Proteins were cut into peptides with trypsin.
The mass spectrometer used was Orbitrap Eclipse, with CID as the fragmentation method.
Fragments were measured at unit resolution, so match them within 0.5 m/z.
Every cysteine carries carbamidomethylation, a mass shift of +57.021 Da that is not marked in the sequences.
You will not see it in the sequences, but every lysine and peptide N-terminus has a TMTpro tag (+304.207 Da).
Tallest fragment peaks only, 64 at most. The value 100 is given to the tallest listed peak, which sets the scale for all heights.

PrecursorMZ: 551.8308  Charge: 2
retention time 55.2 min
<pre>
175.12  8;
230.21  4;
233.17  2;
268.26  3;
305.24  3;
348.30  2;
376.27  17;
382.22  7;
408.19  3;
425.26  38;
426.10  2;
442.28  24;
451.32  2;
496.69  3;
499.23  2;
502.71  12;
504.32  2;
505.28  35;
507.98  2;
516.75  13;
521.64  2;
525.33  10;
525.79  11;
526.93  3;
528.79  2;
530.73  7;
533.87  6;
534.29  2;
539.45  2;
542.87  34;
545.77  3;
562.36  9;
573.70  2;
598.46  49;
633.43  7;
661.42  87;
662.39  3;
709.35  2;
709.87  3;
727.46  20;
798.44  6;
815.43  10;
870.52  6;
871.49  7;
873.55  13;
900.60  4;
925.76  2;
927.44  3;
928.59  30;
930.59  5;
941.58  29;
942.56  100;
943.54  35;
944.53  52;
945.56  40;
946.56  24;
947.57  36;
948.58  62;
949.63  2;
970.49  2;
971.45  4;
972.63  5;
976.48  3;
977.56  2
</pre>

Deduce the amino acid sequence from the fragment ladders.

Neutral precursor mass: 1101.647 Da, from m/z 551.8308 at charge 2+.

y-ion series, C-terminus onward, starting at 19.018 (water plus a proton):
y1 175.12: +156.10 = R
y? 442.28: +267.16 = an unassigned stretch
y? 598.46: +156.18 = maybe R, or G + V; order not shown
y? 727.46: +129.00 = E
Last y ion to whole peptide (MH+): 375.19 = A with the terminal +304.21

b series read N-terminus first; origin at a proton (1.007):
b1 376.27: +375.26 = A with the terminal +304.21
b2 505.28: +129.01 = E
b3 562.36: +57.08 = G
b4 661.42: +99.06 = V
b6 815.43: +154.01 = maybe G + P; order not shown
b7 928.59: +113.16 = L/I
How far from the last b ion to MH+ minus water? 156.05 = R

That gives AEGV<154.01>LR; these steps do not settle the rest. L = Leu or Ile.

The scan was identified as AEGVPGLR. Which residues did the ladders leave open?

154.01 Da is PG, whose residues add up to 154.074.
The peptide's calculated mass is 1101.647 Da.

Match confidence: secure, 99%
Fragment annotation: y1 at 175.12, a1 at 348.30, b1 at 376.27, y4-NH3 at 425.26, y4-NH3 13C at 426.10, y4 at 442.28, b2 at 505.28, precursor-H2O++ at 542.87, b3 at 562.36, y6 at 598.46, a4 at 633.43, b4 at 661.42, b4 13C at 662.39, y7-H2O at 709.35, y7 at 727.46, b6 at 815.43, a7 at 900.60, b7 at 928.59